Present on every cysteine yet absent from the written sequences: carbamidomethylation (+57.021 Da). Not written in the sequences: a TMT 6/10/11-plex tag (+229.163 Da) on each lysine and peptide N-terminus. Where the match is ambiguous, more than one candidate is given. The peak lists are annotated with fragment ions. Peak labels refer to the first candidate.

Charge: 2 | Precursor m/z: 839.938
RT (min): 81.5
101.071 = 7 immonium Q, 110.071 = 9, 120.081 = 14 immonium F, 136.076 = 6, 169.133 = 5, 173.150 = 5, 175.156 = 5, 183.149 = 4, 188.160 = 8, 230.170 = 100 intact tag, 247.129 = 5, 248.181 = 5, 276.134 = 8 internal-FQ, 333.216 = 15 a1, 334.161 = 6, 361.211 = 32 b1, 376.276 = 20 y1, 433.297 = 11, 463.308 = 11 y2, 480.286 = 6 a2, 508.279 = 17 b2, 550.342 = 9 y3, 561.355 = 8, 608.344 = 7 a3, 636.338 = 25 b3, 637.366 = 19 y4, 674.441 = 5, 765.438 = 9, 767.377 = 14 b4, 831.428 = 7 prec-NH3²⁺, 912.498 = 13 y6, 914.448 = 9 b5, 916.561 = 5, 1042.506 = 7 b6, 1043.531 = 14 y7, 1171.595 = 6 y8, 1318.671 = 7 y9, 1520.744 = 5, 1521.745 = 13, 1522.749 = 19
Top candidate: MFQMFQSSSK (prob. 0.99)
PTMs: only the fixed ones
Chemical formula: C69[13C]8H121N15[15N]2O20S2
Theoretical neutral mass: 1677.8624 Da
Backbone bonds with an ion: 9 of 9
Order not shown by the fragments: none

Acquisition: Sample: Canis lupus. Serum proteins reduced, alkylated, acetone precipitated, trypsin digested, TMT six-plex labeled, combined with internal standard pool; nanoLC C18 120 min gradient, Q Exactive Plus DDA Top8. Experimental condition: material: serum. Protein cleavage by trypsin.